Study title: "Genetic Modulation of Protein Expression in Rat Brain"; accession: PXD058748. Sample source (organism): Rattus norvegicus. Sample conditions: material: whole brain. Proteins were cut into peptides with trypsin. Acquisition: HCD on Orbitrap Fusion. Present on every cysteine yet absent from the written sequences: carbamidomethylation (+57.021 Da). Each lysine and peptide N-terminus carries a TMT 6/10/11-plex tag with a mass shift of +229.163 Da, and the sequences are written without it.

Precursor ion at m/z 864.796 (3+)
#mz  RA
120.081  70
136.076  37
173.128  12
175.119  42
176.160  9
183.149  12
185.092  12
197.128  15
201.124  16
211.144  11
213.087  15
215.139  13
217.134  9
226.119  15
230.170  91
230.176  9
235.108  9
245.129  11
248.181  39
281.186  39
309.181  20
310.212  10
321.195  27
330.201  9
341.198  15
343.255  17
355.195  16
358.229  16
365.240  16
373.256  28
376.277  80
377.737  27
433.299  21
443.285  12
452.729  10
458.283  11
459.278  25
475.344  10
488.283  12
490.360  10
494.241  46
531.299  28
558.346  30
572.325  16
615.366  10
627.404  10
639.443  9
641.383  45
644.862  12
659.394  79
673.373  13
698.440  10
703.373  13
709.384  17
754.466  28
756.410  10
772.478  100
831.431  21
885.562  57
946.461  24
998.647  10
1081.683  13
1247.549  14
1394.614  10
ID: QTVTLLLTVFGEDDQSQDVVR
Confidence in the match: firm, 99%
Mods: only the fixed ones; Molecular formula: C110[13C]4H187N28[15N]O39; Calculated mass: 2591.3646 Da; Bonds covered: 15 of 20; Neutral mass: 2591.366 Da
Explained peaks:
m/z 120.081: imm(F)
m/z 173.128: TV-CO internal
m/z 175.119: y1
m/z 197.128: TL-H2O internal
m/z 201.124: TV internal
m/z 215.139: TL internal
m/z 230.170: whole tag
m/z 358.229: b1
m/z 373.256: y3
m/z 459.278: b2
m/z 488.283: y4
m/z 558.346: b3
m/z 641.383: b4-H2O
m/z 659.394: b4
m/z 703.373: y6
m/z 754.466: b5-H2O
m/z 772.478: b5
m/z 831.431: y7
m/z 885.562: b6
m/z 946.461: y8
m/z 998.647: b7
m/z 1081.683: b8-H2O
m/z 1247.549: y11
m/z 1394.614: y12